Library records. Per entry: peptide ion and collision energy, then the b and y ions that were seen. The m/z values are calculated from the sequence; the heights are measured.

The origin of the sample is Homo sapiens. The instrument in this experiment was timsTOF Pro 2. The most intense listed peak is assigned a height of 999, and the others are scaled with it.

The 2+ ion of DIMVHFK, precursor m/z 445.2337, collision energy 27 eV
    229.118,152 = b2
    294.181,75 = y2
    360.159,35 = b3
    431.240,198 = y3
    459.227,120 = b4
    530.309,120 = y4
    596.286,92 = b5
    661.349,999 = y5
    743.354,108 = b6
    774.433,82 = y6

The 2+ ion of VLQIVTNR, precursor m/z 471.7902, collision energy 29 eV
    213.160,98 = b2
    289.162,87 = y2
    341.218,104 = b3
    390.210,127 = y3
    454.302,71 = b4
    489.278,314 = y4
    602.362,554 = y5
    730.421,999 = y6
    768.461,50 = b7
    843.505,102 = y7

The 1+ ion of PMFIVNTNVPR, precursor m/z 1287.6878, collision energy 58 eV
    489.253,272 = b4
    586.331,282 = y5
    702.364,454 = b6
    799.442,121 = y7
    917.455,212 = b8
    1016.523,999 = b9
    1190.635,394 = y10

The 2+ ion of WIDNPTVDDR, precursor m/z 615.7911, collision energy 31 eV
    290.146,234 = y2
    300.171,122 = b2
    405.173,196 = y3
    415.198,170 = b3
    504.241,74 = y4
    529.241,229 = b4
    605.289,134 = y5
    626.293,86 = b5
    702.342,643 = y6
    816.385,433 = y7
    826.409,58 = b7
    931.412,999 = y8
    941.436,22 = b8
    1044.496,124 = y9
    1056.463,17 = b9

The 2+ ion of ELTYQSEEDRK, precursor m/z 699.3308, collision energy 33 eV
    303.214,605 = y2
    344.182,150 = b3
    418.241,217 = y3
    547.283,68 = y4
    635.304,720 = b5
    676.326,143 = y5
    722.336,306 = b6
    763.358,598 = y6
    851.378,306 = b7
    891.417,999 = y7
    980.421,734 = b8
    1054.480,632 = y8
    1155.528,788 = y9
    1251.549,75 = b10

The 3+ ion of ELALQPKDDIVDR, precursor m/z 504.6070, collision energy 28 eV
    243.134,632 = b2
    314.171,321 = b3
    389.214,695 = y3
    427.255,132 = b4
    430.727,517 = y7++
    479.254,947 = y8++
    502.298,121 = y4
    543.283,494 = y9++
    599.825,637 = y10++
    617.325,253 = y5
    635.344,999 = y11++
    691.886,672 = y12++
    732.352,471 = y6
    860.447,75 = y7
    957.500,511 = y8
    1085.559,258 = y9

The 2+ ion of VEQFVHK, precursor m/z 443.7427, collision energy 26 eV
    229.118,531 = b2
    284.172,468 = y2
    383.240,149 = y3
    504.245,227 = b4
    530.309,340 = y4
    658.367,999 = y5
    740.373,248 = b6
    787.410,446 = y6

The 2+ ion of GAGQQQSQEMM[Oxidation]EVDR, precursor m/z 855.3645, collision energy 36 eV
    442.204,814 = b5
    518.257,721 = y4
    570.263,426 = b6
    665.292,759 = y5
    796.333,906 = y6
    914.396,999 = b9
    1140.466,851 = y9
    1268.525,777 = y10

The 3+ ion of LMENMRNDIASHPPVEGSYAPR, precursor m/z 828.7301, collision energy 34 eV
    536.775,866 = y10++
    593.304,621 = y5
    619.258,411 = b5
    706.824,843 = b12++
    775.359,999 = b6
    798.394,466 = y15++
    878.437,144 = y8
    975.489,544 = y9
    1072.542,377 = y10
    1107.009,477 = b20++
    1188.550,278 = b10
    1209.601,588 = y11
    1412.641,233 = b12

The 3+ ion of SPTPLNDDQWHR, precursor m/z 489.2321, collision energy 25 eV
    286.140,108 = b3
    312.178,119 = y2
    371.175,232 = y5++
    428.688,158 = y6++
    485.710,206 = y7++
    496.277,113 = b5
    498.257,150 = y3
    542.252,258 = y8++
    590.778,999 = y9++
    610.320,79 = b6
    626.316,166 = y4
    641.302,841 = y10++
    646.289,179 = b11++
    689.829,140 = y11++
    725.346,124 = b7
    741.343,229 = y5
    840.373,203 = b8
    856.370,179 = y6
    968.432,185 = b9
    970.413,113 = y7
    1083.497,190 = y8
    1180.549,29 = y9

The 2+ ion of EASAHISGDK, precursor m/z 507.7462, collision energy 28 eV
    201.087,457 = b2
    288.119,457 = b3
    319.161,603 = y3
    406.193,999 = y4
    496.215,353 = b5
    519.277,372 = y5
    609.299,207 = b6
    656.336,658 = y6
    727.373,213 = y7
    753.353,353 = b8
    814.405,871 = y8
    868.380,274 = b9
    885.442,402 = y9

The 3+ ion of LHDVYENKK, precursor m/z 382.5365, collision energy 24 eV
    251.150,870 = b2
    366.177,999 = b3
    389.251,603 = y3
    390.716,564 = y6++
    448.230,781 = y7++
    465.246,158 = b4
    500.248,425 = b8++
    516.759,682 = y8++
    518.293,781 = y4
    628.309,396 = b5
    681.357,455 = y5
    780.425,534 = y6
    895.452,583 = y7

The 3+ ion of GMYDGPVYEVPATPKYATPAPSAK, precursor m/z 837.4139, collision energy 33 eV
    352.133,440 = b3
    402.235,507 = y4
    467.159,462 = b4
    473.272,485 = y5
    524.181,209 = b5
    565.814,336 = y11++
    570.325,403 = y6
    616.338,410 = y12++
    621.234,224 = b6
    671.372,522 = y7
    700.383,731 = y14++
    720.302,500 = b7
    742.409,775 = y8
    749.917,529 = y15++
    814.438,567 = y16++
    883.365,999 = b8
    895.970,634 = y17++
    905.473,75 = y9
    945.504,328 = y18++
    994.030,783 = y19++
    1012.408,447 = b9
    1022.541,485 = y20++
    1033.568,365 = y10
    1055.004,447 = b20++
    1080.055,544 = y21++
    1111.476,149 = b10
    1130.620,283 = y11
    1161.586,589 = y22++
    1208.529,157 = b11
    1279.566,194 = b12
    1380.614,537 = b13
    1399.758,209 = y14